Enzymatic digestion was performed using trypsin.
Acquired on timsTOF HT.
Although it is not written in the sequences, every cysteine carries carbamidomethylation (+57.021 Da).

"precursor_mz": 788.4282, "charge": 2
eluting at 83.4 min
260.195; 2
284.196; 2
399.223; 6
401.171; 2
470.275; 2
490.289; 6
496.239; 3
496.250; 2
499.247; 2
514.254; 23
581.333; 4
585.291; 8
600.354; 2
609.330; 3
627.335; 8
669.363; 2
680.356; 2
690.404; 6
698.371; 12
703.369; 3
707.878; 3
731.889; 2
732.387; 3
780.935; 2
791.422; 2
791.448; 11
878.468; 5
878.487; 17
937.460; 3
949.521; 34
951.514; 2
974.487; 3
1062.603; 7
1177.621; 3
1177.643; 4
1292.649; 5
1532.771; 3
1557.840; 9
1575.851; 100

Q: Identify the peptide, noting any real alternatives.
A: LGLDDLASTSLETLK
Estimated confidence: 99%
Next best: none

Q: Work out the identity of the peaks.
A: prec 1575.851, y9 949.521, b5 514.254, y8 878.487, b7 698.371, y7 791.448, b6 627.335, y10 1062.603, b4 399.223, y6 690.404, y4 490.289, y12 1292.649, y13++ 703.369, b6-H2O 609.330, y11 1177.621, b5-H2O 496.239, y14++ isotope 732.387, b7-H2O 680.356, y14++ 731.889, y2 260.195, b3 284.196

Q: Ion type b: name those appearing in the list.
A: b3, b4, b5, b6 and b7.

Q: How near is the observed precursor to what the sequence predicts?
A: Computed m/z 788.4274, giving +1.0 ppm error.

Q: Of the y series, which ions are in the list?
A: y2, y4, y6, y7, y8, y9, y10, y11, y12, y13 and y14.

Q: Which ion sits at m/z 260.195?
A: m/z: 260.195 | Ion: y2 | Description: the last 2 residues (LK), charge 1+